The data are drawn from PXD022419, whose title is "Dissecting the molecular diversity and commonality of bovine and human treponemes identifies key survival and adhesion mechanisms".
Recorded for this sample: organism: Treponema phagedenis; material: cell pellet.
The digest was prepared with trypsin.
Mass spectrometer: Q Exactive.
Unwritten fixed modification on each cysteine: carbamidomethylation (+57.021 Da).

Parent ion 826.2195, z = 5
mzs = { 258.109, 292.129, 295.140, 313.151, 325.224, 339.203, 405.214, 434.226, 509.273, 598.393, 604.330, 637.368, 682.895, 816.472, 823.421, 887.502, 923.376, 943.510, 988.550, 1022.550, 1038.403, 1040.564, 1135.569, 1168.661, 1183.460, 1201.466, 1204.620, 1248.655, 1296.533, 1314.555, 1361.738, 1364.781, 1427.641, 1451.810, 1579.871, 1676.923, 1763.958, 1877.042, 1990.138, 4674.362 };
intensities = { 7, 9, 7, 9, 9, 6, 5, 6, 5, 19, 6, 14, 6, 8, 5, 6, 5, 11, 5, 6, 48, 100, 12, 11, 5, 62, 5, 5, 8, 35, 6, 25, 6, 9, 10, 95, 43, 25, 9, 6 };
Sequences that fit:
* DAAFFDETLTDKIPVHTEEIKPEPAQSETASMPLQLK (60%)
Observed mass: 4126.061 Da
What each peak is:
m/z 258.109: b3
m/z 598.393: y5
m/z 816.472: y7
m/z 887.502: y8
m/z 988.550: y9
m/z 1204.620: y11
Probably mixed in: YQLIDMSNESILVK [z=2] - b2 292.129, b3 405.214, y10 1135.569, y11 1248.655, y12 1361.738